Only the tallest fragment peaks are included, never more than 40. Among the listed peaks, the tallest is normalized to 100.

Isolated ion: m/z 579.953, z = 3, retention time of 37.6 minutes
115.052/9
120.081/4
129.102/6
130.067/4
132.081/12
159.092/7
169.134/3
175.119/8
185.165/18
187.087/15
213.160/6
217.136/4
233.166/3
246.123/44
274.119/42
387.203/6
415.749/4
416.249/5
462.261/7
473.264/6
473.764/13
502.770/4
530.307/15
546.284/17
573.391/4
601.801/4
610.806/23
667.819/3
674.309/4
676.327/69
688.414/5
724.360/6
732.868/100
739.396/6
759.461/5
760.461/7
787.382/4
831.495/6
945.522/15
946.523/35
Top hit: SWLMESSLLNDMRR
How sure: 99%
Elemental formula: C73H120N22O23S2 | Matched intensity: 62% | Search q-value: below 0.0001 | Measured neutral mass: 1736.837 Da | Order taken from the database: S1-W2, S7-D11, M12-R13
Marked peaks: y(1) at 175.119, y(3) at 462.261, y(8)^2+ at 502.770, y(9)^2+ at 546.284, y(10)^2+ at 610.806, y(11)^2+ at 676.327, y(12)^2+ at 732.868, b(2) at 274.119, b(3) at 387.203, y(5)-17 at 674.309, y(6)-17 at 787.382, y(10)-18^2+ at 601.801, y(11)-17^2+ at 667.819, y(12)-17^2+ at 724.360, a(2) at 246.123, imm. W at 159.092

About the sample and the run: The sample comes from Akkermansia muciniphila ATCC BAA-835. Experimental condition: strain: MucT (ATCC BAA-835); material: cells; medium: basal medium; treatment: vehicle control; time: 21 h. For digestion, trypsin was used. Fragment spectra were generated by HCD and measured on Orbitrap Exploris 480.